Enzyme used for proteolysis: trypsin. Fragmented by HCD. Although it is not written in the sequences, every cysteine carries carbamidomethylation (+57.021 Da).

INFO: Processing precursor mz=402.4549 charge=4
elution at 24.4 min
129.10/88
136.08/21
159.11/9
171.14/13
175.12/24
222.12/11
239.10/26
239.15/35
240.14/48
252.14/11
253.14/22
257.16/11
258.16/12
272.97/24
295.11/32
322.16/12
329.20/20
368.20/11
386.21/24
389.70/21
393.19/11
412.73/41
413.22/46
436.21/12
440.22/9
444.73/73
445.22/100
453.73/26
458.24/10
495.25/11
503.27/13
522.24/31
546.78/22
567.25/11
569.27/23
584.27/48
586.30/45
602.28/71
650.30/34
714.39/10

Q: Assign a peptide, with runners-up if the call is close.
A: KQEESVQKQEAM[Oxidation]R
Chance of being right: 0.99

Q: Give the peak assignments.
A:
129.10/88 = unassigned
136.08/21 = unassigned
159.11/9 = unassigned
171.14/13 = unassigned
175.12/24 = y1
222.12/11 = unassigned
239.10/26 = unassigned
239.15/35 = b2-H2O
240.14/48 = b2-NH3
252.14/11 = unassigned
253.14/22 = unassigned
257.16/11 = b2
258.16/12 = y2-CH4SO
272.97/24 = unassigned
295.11/32 = unassigned
322.16/12 = y2
329.20/20 = y3-CH4SO
368.20/11 = b3-H2O
386.21/24 = b3
389.70/21 = y6^2
393.19/11 = y3
412.73/41 = unassigned
413.22/46 = unassigned
436.21/12 = unassigned
440.22/9 = unassigned
444.73/73 = y7-H2O^2
445.22/100 = y7-NH3^2
453.73/26 = y7^2
458.24/10 = y4-CH4SO
495.25/11 = unassigned
503.27/13 = y8^2
522.24/31 = y4
546.78/22 = y9^2
567.25/11 = unassigned
569.27/23 = unassigned
584.27/48 = b5-H2O
586.30/45 = y5-CH4SO
602.28/71 = b5
650.30/34 = y5
714.39/10 = y6-CH4SO

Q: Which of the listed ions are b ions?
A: b2, b3 and b5.

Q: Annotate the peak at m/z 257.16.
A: The ion observed at m/z 257.16 is b2. It represents the first 2 residues (KQ), charge 1+.